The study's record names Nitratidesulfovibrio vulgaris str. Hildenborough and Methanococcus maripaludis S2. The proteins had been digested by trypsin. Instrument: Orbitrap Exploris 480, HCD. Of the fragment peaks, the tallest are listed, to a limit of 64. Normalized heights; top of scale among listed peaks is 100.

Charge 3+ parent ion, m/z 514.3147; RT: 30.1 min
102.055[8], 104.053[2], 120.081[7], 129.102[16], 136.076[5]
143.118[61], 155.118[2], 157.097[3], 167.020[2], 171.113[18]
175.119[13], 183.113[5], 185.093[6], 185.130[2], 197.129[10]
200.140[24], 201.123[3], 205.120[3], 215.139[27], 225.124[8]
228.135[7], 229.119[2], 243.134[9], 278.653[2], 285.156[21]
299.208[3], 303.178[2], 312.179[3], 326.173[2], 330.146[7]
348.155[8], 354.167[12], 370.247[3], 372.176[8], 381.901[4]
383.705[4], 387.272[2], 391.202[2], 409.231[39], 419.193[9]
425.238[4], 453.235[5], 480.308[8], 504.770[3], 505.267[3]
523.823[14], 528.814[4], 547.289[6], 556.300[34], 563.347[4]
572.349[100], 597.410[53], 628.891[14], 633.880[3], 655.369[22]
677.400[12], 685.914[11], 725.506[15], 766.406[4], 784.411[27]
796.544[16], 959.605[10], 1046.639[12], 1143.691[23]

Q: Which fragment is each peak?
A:
572.349: y10++
143.118: a2
597.410: y5
200.140: internal-AK
1143.691: y10
285.156: b3
171.113: b2
796.544: y7
725.506: y6
628.891: y11++
523.823: y9++
175.119: y1
1046.639: y9
677.400: y12-NH3++
685.914: y12++
959.605: y8
419.193: internal-PSYA
480.308: y8++
348.155: internal-PSY
228.135: internal-LN
330.146: internal-PSY-H2O
547.289: internal-PSYAK
185.093: internal-PS
136.076: Imm-Y
563.347: y10-H2O++
299.208: y5++
370.247: y3-NH3
157.097: internal-PS-CO
387.272: y3

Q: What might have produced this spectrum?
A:
1. GLNLPSYAKPIVLR (0.99)

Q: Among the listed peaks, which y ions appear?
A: y1, y3, y5, y6, y7, y8, y9, y10, y11 and y12.

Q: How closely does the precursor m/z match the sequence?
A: The expected m/z is 514.3118, making the error +5.6 ppm.

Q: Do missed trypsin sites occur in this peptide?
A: It has none.